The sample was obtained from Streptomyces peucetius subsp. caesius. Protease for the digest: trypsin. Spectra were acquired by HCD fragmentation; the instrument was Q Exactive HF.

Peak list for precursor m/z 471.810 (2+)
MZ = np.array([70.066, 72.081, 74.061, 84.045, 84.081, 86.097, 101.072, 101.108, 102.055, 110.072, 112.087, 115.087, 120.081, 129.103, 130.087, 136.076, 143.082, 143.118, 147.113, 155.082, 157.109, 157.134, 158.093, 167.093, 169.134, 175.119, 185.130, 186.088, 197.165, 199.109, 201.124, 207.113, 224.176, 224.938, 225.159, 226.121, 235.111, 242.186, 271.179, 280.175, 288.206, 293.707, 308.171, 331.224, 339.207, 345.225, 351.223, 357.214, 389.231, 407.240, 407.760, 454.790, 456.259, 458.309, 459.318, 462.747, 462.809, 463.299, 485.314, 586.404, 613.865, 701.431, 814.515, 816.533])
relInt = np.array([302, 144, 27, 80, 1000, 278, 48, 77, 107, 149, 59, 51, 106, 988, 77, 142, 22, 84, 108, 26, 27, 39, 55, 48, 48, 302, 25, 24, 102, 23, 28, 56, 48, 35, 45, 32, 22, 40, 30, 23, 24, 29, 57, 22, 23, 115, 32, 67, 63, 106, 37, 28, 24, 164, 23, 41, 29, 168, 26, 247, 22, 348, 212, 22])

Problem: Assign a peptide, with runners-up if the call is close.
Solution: KLDKLGLR (99%)

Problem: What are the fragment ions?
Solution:
  84.081 immonium K-NH3
  86.097 immonium L/I
  101.108 a1
  112.087 immonium R-NH3
  157.109 y1-H2O
  158.093 y1-NH3
  175.119 y1
  224.176 b2-H2O
  225.159 b2-NH3
  242.186 b2
  271.179 y2-NH3
  288.206 y2
  293.707 y5++
  339.207 b3-H2O
  345.225 y3
  351.223 y6++
  357.214 b3
  407.760 y7++
  458.309 y4
  462.809 precursor-H2O++
  463.299 precursor-NH3++
  485.314 b4
  586.404 y5
  701.431 y6
  814.515 y7

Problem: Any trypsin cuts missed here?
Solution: n = 2; after K1 and K4.

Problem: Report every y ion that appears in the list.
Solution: y1, y2, y3, y4, y5, y6 and y7.

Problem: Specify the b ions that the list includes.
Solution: b2, b3 and b4.

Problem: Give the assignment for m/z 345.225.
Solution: The ion at m/z 345.225 is y3, corresponding to the last 3 residues (GLR), charge 1+.